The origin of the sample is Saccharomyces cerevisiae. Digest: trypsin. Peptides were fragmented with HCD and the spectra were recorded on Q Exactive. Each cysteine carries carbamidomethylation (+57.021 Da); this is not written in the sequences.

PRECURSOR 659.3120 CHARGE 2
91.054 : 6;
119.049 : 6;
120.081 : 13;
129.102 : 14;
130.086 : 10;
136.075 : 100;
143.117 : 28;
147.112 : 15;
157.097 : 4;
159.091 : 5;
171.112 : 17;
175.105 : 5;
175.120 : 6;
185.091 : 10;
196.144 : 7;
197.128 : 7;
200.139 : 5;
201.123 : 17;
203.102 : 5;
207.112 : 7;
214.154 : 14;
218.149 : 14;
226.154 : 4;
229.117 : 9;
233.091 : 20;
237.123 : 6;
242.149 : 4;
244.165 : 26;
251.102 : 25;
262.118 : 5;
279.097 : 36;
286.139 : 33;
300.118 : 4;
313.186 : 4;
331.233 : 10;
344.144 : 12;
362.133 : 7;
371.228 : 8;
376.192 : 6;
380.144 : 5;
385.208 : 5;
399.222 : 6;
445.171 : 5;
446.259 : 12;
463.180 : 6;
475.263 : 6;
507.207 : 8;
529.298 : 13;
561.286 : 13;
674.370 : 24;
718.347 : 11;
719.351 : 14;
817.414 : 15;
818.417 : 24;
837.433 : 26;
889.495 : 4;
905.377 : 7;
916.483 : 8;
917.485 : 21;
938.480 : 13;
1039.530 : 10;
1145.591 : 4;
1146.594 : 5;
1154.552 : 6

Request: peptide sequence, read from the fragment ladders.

Precursor at m/z 659.3120 and 2+, hence neutral mass 1316.609 Da.

y series (read from the C-terminus; start 19.018, water plus a proton):
y1 147.112: +128.094 = K
y2 218.149: +71.037 = A
y3 331.233: +113.084 = L/I
y4 446.259: +115.026 = D
y5 561.286: +115.027 = D
y6 674.370: +113.084 = L/I
y7 837.433: +163.063 = Y
y8 938.480: +101.047 = T
y9 1039.530: +101.050 = T
y10 1154.552: +115.022 = D
From: last y ion; to: whole peptide (MH+); difference: 163.06 = Y

b-ion series, N-terminus onward, starting at 1.007 (a proton):
b2 279.097: +278.090 = a gap consistent with D + Y, or F + M, or M + M(+15.99)
b3 380.144: +101.047 = T

The peptide matched here is YDTTYLDDIAK; its mass is calculated as 1316.614 Da. Note that the steps do not separate L from I.

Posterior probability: 0.99
Annotated peaks: 136.08 -> imm(Y); 279.10 -> b2; 837.43 -> y7; 251.10 -> a2; 674.37 -> y6; 201.12 -> y2-NH3; 147.11 -> y1; 218.15 -> y2; 129.10 -> y1-H2O; 561.29 -> y5; 938.48 -> y8; 446.26 -> y4; 344.14 -> internal LDD; 1039.53 -> y9; 331.23 -> y3; 185.09 -> internal TT-H2O; 130.09 -> y1-NH3; 229.12 -> internal LD; 507.21 -> internal YLDD; 362.13 -> b3-H2O; 1154.55 -> y10; 463.18 -> b4-H2O; 380.14 -> b3; 203.10 -> internal TT; 200.14 -> y2-H2O